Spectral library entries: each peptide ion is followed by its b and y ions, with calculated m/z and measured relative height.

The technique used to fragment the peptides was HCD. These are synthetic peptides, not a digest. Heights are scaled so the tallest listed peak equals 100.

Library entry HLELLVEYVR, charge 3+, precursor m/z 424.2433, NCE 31
175.119 48 y1
251.150 49 b2
274.187 16 y2
380.193 33 b3
437.251 49 y3
493.277 64 b4
566.293 100 y4
606.361 39 b5
665.362 30 y5

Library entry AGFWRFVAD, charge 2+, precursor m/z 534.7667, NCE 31
129.066 11 b2
134.045 57 y1
205.082 100 y2
276.134 7 b3
304.150 2 y3
309.661 4 b5(2+)
397.203 4 y6(2+)
432.729 10 b7(2+)
462.214 5 b4
468.248 4 b8(2+)
470.737 10 y7(2+)
607.320 37 y5
618.315 27 b5
765.383 44 b6
793.399 94 y6
864.452 98 b7
935.489 24 b8
940.468 19 y7
997.489 23 y8

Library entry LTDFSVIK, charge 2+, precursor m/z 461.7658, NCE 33
147.113 60 y1
215.139 26 b2
260.197 60 y2
359.265 14 y3
405.224 7 y7(2+)
446.297 26 y4
593.366 51 y5
663.335 5 b6
708.393 91 y6
809.440 100 y7

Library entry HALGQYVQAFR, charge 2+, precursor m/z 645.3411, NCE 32
175.119 7 y1
209.103 100 b2
322.187 15 y2
379.209 4 b4
393.224 4 y3
507.267 4 b5
521.283 5 y4
620.352 7 y5
670.331 3 b6
769.399 2 b7
783.415 11 y6
897.458 1 b8
911.473 6 y7
968.495 44 y8
1081.579 70 y9
1152.616 33 y10